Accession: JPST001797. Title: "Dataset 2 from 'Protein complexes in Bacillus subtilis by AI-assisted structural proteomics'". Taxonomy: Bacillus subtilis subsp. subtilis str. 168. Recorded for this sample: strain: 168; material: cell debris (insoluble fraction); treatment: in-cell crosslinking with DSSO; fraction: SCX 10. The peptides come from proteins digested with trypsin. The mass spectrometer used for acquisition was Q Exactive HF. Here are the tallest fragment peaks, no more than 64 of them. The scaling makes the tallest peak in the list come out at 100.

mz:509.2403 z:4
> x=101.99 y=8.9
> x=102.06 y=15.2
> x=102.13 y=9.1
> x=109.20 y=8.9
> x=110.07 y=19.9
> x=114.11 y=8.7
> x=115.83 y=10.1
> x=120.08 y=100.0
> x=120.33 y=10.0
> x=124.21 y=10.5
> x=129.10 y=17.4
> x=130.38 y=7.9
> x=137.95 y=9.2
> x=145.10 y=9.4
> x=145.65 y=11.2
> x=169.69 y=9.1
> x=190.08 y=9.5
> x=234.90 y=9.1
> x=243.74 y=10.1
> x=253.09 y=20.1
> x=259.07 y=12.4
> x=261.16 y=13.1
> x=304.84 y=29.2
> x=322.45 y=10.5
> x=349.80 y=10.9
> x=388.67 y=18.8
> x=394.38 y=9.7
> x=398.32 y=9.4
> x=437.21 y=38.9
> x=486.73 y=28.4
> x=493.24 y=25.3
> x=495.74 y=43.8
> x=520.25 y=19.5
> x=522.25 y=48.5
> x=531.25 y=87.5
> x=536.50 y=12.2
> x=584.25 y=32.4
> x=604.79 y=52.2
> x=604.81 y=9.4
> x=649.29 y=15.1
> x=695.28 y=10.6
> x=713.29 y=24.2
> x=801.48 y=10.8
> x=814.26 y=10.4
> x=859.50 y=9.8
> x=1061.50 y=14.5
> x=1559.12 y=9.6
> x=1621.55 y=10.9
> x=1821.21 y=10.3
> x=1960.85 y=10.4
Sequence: DHTADHVITAFIEM[Oxidation]FDR
Posterior probability: 0.99
Modifications: oxidation on M14
Molecular formula: C89H132N24O29S
Calculated mass: 2032.9313 Da
Error: +0.4 ppm
Bonds covered: 8 of 16
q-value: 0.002
Protein: Cysteine--tRNA ligase (cysS, Q06752)
Observed mass: 2032.932 Da
Stretches of unproven order: D1-H2, T3-V7, I8-T9, F15-R17
Identified fragments: y3 at 437.21 | y4 at 584.25 | y5 at 713.29 | b2 at 253.09 | b7++ at 388.67 | b9++ at 495.74 | b10 at 1061.50 | b10++ at 531.25 | b11++ at 604.79 | y4-CH4SO at 520.25 | y5-CH4SO at 649.29 | y5-H2O at 695.28 | b9-H2O++ at 486.73 | b10-H2O++ at 522.25 | p-CH4SO++++ at 493.24 | internal FI at 261.16 | Imm-E at 102.06 | Imm-H at 110.07 | Imm-F at 120.08